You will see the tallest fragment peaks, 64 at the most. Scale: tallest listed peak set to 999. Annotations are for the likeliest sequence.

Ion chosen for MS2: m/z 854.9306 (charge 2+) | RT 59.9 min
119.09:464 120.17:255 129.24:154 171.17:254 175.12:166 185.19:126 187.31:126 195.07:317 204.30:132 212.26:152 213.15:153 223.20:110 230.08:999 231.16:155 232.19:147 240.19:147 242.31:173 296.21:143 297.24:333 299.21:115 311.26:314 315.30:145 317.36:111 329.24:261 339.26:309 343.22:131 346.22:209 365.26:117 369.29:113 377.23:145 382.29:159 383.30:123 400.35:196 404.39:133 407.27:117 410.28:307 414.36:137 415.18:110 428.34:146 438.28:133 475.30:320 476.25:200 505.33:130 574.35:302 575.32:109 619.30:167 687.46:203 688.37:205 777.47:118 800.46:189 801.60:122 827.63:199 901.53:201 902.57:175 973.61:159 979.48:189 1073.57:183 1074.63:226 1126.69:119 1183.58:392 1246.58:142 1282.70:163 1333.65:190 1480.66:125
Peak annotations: y1 (175.12), y2 (232.19), y3 (346.22), y4 (475.30), y5 (574.35), y6 (687.46), y7 (800.46), y8 (901.53), y10 (1073.57), b2 (230.08), b3 (377.23), y3-NH3 (329.24), b2-NH3 (213.15), b6-NH3 (619.30), y5 isotope (575.32), y7 isotope (801.60)
Best hit: TQFSGDTATLLVENGR (secure)
Formula: C72H117N21O27; Calculated monoisotopic mass: 1707.8428 Da; Cleavages seen: 11 of 15; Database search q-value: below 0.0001

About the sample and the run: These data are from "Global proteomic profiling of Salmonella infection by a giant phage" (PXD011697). Conditions of this sample: organism: Salmonella enterica serovar Typhimurium; material: cells; medium: M9CA medium with glucose. The protease here was trypsin. The experiment used Orbitrap Fusion Lumos as its mass spectrometer. The fragment scans are low resolution (about ±0.5 m/z).